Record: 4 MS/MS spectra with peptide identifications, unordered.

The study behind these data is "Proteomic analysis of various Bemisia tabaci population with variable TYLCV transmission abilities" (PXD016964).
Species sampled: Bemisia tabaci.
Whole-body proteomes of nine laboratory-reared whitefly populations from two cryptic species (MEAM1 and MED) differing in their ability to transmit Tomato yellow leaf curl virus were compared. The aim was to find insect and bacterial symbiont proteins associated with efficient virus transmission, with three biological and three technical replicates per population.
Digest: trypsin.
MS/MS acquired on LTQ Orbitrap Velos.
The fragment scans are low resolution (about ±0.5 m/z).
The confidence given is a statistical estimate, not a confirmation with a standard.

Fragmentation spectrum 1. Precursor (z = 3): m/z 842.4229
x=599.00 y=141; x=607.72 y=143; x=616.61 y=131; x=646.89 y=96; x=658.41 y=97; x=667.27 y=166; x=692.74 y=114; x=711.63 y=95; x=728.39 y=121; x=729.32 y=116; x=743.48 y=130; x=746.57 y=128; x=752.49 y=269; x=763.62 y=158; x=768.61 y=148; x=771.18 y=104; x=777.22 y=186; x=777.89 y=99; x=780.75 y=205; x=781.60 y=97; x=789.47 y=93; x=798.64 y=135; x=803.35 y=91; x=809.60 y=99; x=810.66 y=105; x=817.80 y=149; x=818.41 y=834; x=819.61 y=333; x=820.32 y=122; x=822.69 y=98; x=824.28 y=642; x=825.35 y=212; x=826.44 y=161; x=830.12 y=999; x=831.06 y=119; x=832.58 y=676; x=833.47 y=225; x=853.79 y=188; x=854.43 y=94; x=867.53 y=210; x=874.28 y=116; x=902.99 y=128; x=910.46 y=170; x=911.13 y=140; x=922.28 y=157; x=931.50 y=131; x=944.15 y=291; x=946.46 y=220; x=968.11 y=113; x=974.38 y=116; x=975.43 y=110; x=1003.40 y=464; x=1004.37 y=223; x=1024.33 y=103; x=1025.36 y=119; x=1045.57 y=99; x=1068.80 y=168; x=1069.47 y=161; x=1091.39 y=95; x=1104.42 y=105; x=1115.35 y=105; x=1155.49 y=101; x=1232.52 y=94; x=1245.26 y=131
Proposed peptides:
  QLLFNFPADSVTSTGQPFWSGPK via the M+1 peak (90%)
Neutral mass: 2524.247 Da (M+1 peak) | Order taken from the database: Q1-A8, D9-V11, T12-S13, P17-K23
Fragment matches:
x=599.00 y=141 (?); x=607.72 y=143 (?); x=616.61 y=131 (?); x=646.89 y=96 (y12^2+); x=658.41 y=97 (?); x=667.27 y=166 (?); x=692.74 y=114 (?); x=711.63 y=95 (?); x=728.39 y=121 (?); x=729.32 y=116 (?); x=743.48 y=130 (?); x=746.57 y=128 (?); x=752.49 y=269 (?); x=763.62 y=158 (?); x=768.61 y=148 (?); x=771.18 y=104 (?); x=777.22 y=186 (?); x=777.89 y=99 (?); x=780.75 y=205 (?); x=781.60 y=97 (?); x=789.47 y=93 (?); x=798.64 y=135 (?); x=803.35 y=91 (?); x=809.60 y=99 (?); x=810.66 y=105 (?); x=817.80 y=149 (?); x=818.41 y=834 (y7); x=819.61 y=333 (?); x=820.32 y=122 (?); x=822.69 y=98 (?); x=824.28 y=642 (?); x=825.35 y=212 (?); x=826.44 y=161 (?); x=830.12 y=999 (?); x=831.06 y=119 (?); x=832.58 y=676 (y16^2+ or a7); x=833.47 y=225 (?); x=853.79 y=188 (?); x=854.43 y=94 (?); x=867.53 y=210 (?); x=874.28 y=116 (?); x=902.99 y=128 (?); x=910.46 y=170 (?); x=911.13 y=140 (?); x=922.28 y=157 (?); x=931.50 y=131 (b8); x=944.15 y=291 (?); x=946.46 y=220 (y8); x=968.11 y=113 (?); x=974.38 y=116 (?); x=975.43 y=110 (?); x=1003.40 y=464 (y9); x=1004.37 y=223 (y9 13C); x=1024.33 y=103 (?); x=1025.36 y=119 (?); x=1045.57 y=99 (?); x=1068.80 y=168 (?); x=1069.47 y=161 (?); x=1091.39 y=95 (?); x=1104.42 y=105 (y10); x=1115.35 y=105 (?); x=1155.49 y=101 (?); x=1232.52 y=94 (b11); x=1245.26 y=131 (?)

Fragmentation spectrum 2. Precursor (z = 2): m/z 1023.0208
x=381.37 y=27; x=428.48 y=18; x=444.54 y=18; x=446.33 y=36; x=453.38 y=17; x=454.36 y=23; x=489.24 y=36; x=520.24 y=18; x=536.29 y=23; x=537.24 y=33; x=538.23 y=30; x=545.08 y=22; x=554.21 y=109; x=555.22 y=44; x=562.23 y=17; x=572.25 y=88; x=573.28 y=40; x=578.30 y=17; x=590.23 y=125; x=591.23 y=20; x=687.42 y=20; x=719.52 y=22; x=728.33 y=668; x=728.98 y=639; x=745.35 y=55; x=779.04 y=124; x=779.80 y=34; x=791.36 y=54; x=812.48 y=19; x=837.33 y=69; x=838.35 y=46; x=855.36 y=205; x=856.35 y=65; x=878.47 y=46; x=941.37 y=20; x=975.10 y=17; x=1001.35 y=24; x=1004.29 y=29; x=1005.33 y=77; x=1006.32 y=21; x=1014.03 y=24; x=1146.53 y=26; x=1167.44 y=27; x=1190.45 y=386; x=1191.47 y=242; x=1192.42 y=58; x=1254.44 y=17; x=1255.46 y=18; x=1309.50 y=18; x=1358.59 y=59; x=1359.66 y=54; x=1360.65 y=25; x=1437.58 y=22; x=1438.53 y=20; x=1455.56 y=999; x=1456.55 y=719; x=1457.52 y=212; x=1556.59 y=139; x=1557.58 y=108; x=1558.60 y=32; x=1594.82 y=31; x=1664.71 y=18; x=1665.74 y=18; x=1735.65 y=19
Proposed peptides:
  SSSQVTPPAPSQSPLEAAYK (90%)
Neutral mass: 2044.027 Da | Order taken from the database: S1-V5, P8-A9, P10-Q12, P14-A17, A18-K20
Fragment matches:
x=381.37 y=27 (y3); x=428.48 y=18 (?); x=444.54 y=18 (?); x=446.33 y=36 (?); x=453.38 y=17 (?); x=454.36 y=23 (?); x=489.24 y=36 (b5); x=520.24 y=18 (?); x=536.29 y=23 (?); x=537.24 y=33 (?); x=538.23 y=30 (?); x=545.08 y=22 (?); x=554.21 y=109 (?); x=555.22 y=44 (?); x=562.23 y=17 (?); x=572.25 y=88 (b6-H2O); x=573.28 y=40 (?); x=578.30 y=17 (?); x=590.23 y=125 (b6); x=591.23 y=20 (b6 13C); x=687.42 y=20 (b7); x=719.52 y=22 (?); x=728.33 y=668 (y14^2+); x=728.98 y=639 (?); x=745.35 y=55 (?); x=779.04 y=124 (y15^2+); x=779.80 y=34 (?); x=791.36 y=54 (y7); x=812.48 y=19 (?); x=837.33 y=69 (b9-H2O); x=838.35 y=46 (?); x=855.36 y=205 (b9); x=856.35 y=65 (b9 13C); x=878.47 y=46 (y8); x=941.37 y=20 (?); x=975.10 y=17 (?); x=1001.35 y=24 (?); x=1004.29 y=29 (?); x=1005.33 y=77 (?); x=1006.32 y=21 (?); x=1014.03 y=24 (prec-H2O^2+); x=1146.53 y=26 (?); x=1167.44 y=27 (b12); x=1190.45 y=386 (y11); x=1191.47 y=242 (y11 13C); x=1192.42 y=58 (?); x=1254.44 y=17 (b13); x=1255.46 y=18 (?); x=1309.50 y=18 (?); x=1358.59 y=59 (y13); x=1359.66 y=54 (y13 13C); x=1360.65 y=25 (?); x=1437.58 y=22 (y14-H2O); x=1438.53 y=20 (y14-H2O 13C); x=1455.56 y=999 (y14); x=1456.55 y=719 (y14 13C); x=1457.52 y=212 (?); x=1556.59 y=139 (y15); x=1557.58 y=108 (y15 13C); x=1558.60 y=32 (?); x=1594.82 y=31 (?); x=1664.71 y=18 (b17); x=1665.74 y=18 (b17 13C); x=1735.65 y=19 (?)

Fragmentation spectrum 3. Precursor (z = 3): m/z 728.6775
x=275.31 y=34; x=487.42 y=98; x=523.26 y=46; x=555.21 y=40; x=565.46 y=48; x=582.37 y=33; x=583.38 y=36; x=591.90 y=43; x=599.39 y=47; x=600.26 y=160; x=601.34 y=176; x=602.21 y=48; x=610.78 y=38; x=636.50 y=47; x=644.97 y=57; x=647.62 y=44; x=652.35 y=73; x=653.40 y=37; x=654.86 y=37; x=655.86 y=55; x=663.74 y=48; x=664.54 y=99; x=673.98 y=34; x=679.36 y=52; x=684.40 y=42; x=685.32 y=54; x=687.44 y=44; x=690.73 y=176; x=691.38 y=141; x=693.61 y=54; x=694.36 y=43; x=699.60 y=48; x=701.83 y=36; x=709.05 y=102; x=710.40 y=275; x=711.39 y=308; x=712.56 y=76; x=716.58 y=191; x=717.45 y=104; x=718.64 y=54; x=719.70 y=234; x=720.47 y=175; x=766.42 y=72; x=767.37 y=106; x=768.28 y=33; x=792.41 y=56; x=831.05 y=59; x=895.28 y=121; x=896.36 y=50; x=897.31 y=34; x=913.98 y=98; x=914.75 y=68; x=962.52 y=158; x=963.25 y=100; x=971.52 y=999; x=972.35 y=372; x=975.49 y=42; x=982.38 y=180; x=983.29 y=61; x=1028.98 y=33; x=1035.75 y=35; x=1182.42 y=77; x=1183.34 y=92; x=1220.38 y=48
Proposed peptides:
  IKDGADKSSGGNASQDETSTSK via the M+1 peak (99%)
Neutral mass: 2183.011 Da (M+1 peak) | Order taken from the database: G4-D6, K7-A13, T18-T20, S21-K22
Fragment matches:
x=275.31 y=34 (?); x=487.42 y=98 (?); x=523.26 y=46 (y5); x=555.21 y=40 (?); x=565.46 y=48 (?); x=582.37 y=33 (?); x=583.38 y=36 (?); x=591.90 y=43 (?); x=599.39 y=47 (?); x=600.26 y=160 (b6); x=601.34 y=176 (b13^2+); x=602.21 y=48 (?); x=610.78 y=38 (?); x=636.50 y=47 (?); x=644.97 y=57 (?); x=647.62 y=44 (?); x=652.35 y=73 (y6); x=653.40 y=37 (y6 13C); x=654.86 y=37 (?); x=655.86 y=55 (?); x=663.74 y=48 (?); x=664.54 y=99 (?); x=673.98 y=34 (?); x=679.36 y=52 (?); x=684.40 y=42 (?); x=685.32 y=54 (?); x=687.44 y=44 (?); x=690.73 y=176 (y21^3+); x=691.38 y=141 (?); x=693.61 y=54 (?); x=694.36 y=43 (?); x=699.60 y=48 (?); x=701.83 y=36 (?); x=709.05 y=102 (b15^2+); x=710.40 y=275 (b7-H2O); x=711.39 y=308 (b7-NH3); x=712.56 y=76 (b7-NH3 13C); x=716.58 y=191 (?); x=717.45 y=104 (?); x=718.64 y=54 (?); x=719.70 y=234 (y15-H2O^2+ or y15-NH3^2+); x=720.47 y=175 (?); x=766.42 y=72 (b16^2+); x=767.37 y=106 (y7); x=768.28 y=33 (y7 13C); x=792.41 y=56 (y16^2+); x=831.05 y=59 (b17^2+); x=895.28 y=121 (y8); x=896.36 y=50 (y8 13C); x=897.31 y=34 (?); x=913.98 y=98 (y19^2+); x=914.75 y=68 (?); x=962.52 y=158 (y20-H2O^2+); x=963.25 y=100 (?); x=971.52 y=999 (y20^2+); x=972.35 y=372 (?); x=975.49 y=42 (b20^2+); x=982.38 y=180 (y9); x=983.29 y=61 (y9 13C); x=1028.98 y=33 (?); x=1035.75 y=35 (?); x=1182.42 y=77 (?); x=1183.34 y=92 (?); x=1220.38 y=48 (?)

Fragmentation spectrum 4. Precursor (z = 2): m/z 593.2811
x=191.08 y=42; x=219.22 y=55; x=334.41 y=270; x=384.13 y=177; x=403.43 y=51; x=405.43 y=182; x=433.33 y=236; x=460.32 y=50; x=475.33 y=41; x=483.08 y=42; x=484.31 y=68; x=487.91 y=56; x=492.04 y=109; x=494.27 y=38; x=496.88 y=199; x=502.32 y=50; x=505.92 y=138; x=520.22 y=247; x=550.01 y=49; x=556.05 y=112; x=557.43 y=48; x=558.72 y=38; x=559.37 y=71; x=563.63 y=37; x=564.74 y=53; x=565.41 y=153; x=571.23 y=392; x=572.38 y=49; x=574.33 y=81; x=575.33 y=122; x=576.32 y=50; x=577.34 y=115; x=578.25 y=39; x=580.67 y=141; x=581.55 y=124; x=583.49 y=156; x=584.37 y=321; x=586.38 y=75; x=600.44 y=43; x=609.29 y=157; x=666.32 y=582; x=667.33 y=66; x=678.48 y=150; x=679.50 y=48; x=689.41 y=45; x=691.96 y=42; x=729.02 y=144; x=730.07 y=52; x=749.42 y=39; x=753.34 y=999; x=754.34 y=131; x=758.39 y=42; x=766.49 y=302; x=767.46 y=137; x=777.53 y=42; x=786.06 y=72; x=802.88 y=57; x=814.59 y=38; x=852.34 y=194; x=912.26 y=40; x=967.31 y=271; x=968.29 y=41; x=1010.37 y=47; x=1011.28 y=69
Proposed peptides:
  AFDVSGN(+0.98)GYVR (99%)
Neutral mass: 1184.548 Da | Order taken from the database: A1-F2
Fragment matches:
x=191.08 y=42 (a2); x=219.22 y=55 (b2); x=334.41 y=270 (?); x=384.13 y=177 (?); x=403.43 y=51 (?); x=405.43 y=182 (?); x=433.33 y=236 (b4); x=460.32 y=50 (?); x=475.33 y=41 (?); x=483.08 y=42 (?); x=484.31 y=68 (y9^2+); x=487.91 y=56 (?); x=492.04 y=109 (?); x=494.27 y=38 (y4); x=496.88 y=199 (?); x=502.32 y=50 (b5-H2O); x=505.92 y=138 (?); x=520.22 y=247 (b5); x=550.01 y=49 (?); x=556.05 y=112 (?); x=557.43 y=48 (?); x=558.72 y=38 (?); x=559.37 y=71 (b6-H2O); x=563.63 y=37 (?); x=564.74 y=53 (?); x=565.41 y=153 (?); x=571.23 y=392 (?); x=572.38 y=49 (?); x=574.33 y=81 (?); x=575.33 y=122 (?); x=576.32 y=50 (?); x=577.34 y=115 (b6); x=578.25 y=39 (b6 13C); x=580.67 y=141 (?); x=581.55 y=124 (?); x=583.49 y=156 (?); x=584.37 y=321 (prec-H2O^2+); x=586.38 y=75 (?); x=600.44 y=43 (?); x=609.29 y=157 (y5); x=666.32 y=582 (y6); x=667.33 y=66 (y6 13C); x=678.48 y=150 (?); x=679.50 y=48 (?); x=689.41 y=45 (?); x=691.96 y=42 (?); x=729.02 y=144 (?); x=730.07 y=52 (?); x=749.42 y=39 (b8); x=753.34 y=999 (y7); x=754.34 y=131 (y7 13C); x=758.39 y=42 (?); x=766.49 y=302 (?); x=767.46 y=137 (?); x=777.53 y=42 (?); x=786.06 y=72 (?); x=802.88 y=57 (?); x=814.59 y=38 (?); x=852.34 y=194 (y8); x=912.26 y=40 (b9); x=967.31 y=271 (y9); x=968.29 y=41 (y9 13C); x=1010.37 y=47 (?); x=1011.28 y=69 (b10)